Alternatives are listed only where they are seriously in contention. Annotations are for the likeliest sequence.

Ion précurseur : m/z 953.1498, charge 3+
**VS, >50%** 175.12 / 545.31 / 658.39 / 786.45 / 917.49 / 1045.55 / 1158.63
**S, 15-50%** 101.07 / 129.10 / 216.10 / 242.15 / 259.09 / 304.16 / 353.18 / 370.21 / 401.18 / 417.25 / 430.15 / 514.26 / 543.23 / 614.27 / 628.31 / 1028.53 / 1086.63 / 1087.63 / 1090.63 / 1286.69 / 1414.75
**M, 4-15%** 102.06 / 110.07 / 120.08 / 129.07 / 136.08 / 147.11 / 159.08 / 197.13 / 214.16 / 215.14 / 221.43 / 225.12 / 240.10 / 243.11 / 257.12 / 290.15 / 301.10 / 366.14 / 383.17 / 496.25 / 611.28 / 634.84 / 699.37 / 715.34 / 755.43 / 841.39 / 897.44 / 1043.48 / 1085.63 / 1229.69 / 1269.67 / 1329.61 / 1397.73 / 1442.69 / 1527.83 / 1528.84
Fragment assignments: y1 +R 175.12, y2 +E 304.16, y3 +L 417.25, y4 +Q 545.31, y5 +L 658.39, y6 +Q 786.45, y7 +M 917.49, y8 +Q 1045.55, y9 +L 1158.63, y10 +Q 1286.69, y11 +Q 1414.75, y12 +L 1527.83, b2 +SA 159.08, b3 +G 216.10, b5 +GQ 401.18, b6 +L 514.26, b7 +N 628.31, b8 +S 715.34, b12 1043.48, b15 +ASQ 1329.61, b16 +L 1442.69, y8-17 1028.53, y10-17 1269.67, y10-18(2+) 634.84, y11-17 1397.73, b5-18 383.17, b6-18 496.25, b7-17 611.28, b10-18 841.39, int. AG 129.07, int. QL-28 214.16, int. QL 242.15, int. GGQ 243.11, int. QQ 257.12, int. QLQ 370.21, Q immonium 101.07, E immonium 102.06, y12 13C 1528.84
Candidates, best first:
1. SAGGQLNSSGPSASQLQQLQMQLQLER via the M+1 peak, probability 0.90
Modifications: none
Theoretical neutral mass: 2855.4196 Da
Cleavages seen: 19 of 26
Protein: E3 ubiquitin-protein ligase KCMF1 (KCMF1, Q9P0J7)
Residues: 212-238
Observed mass: 2856.428 Da (M+1 peak)

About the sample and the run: The analysed material came from Homo sapiens. Recorded for this sample: material: kidney tissue; method: LC-MS/MS, Q Exactive HF. Digestion of the proteins employed trypsin. Fragmentation: HCD.